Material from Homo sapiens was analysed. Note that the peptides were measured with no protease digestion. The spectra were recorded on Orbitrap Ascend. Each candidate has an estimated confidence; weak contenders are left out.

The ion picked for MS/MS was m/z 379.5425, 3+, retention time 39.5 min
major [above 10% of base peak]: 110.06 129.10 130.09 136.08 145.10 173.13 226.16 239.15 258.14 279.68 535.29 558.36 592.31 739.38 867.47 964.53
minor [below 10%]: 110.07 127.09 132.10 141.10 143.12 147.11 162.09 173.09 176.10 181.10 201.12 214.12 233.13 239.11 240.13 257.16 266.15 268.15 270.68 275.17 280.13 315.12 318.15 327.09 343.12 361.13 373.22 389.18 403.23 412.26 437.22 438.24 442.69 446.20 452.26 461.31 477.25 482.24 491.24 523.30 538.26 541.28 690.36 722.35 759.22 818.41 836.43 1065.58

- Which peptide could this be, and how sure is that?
  ATPKFGPYQK (confidence 0.99)

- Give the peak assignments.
  129.10 [y1-H2O], 130.09 [y1-NH3], 136.08 [imm Y], 145.10 [a2], 147.11 [y1], 173.09 [b2], 226.16 [internal-PK], 257.16 [y2-H2O], 258.14 [y2-NH3], 268.15 [y4++], 275.17 [y2], 318.15 [internal-GPY], 373.22 [internal-PKF], 389.18 [internal-PYQ], 438.24 [y3], 446.20 [internal-GPYQ], 535.29 [y4], 592.31 [y5], 690.36 [internal-PKFGPY], 722.35 [y6-NH3], 739.38 [y6], 867.47 [y7], 964.53 [y8], 1065.58 [y9]

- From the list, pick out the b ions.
  b2.

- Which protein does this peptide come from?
  Serine/threonine-protein kinase LATS2 (LATS2, Q9NRM7), residues 66 to 75.

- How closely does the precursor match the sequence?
  The m/z calculates to 379.5415, so the error is +2.7 ppm.

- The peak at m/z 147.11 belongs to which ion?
  m/z 147.11 represents y1, namely the last residue (K), charge 1+.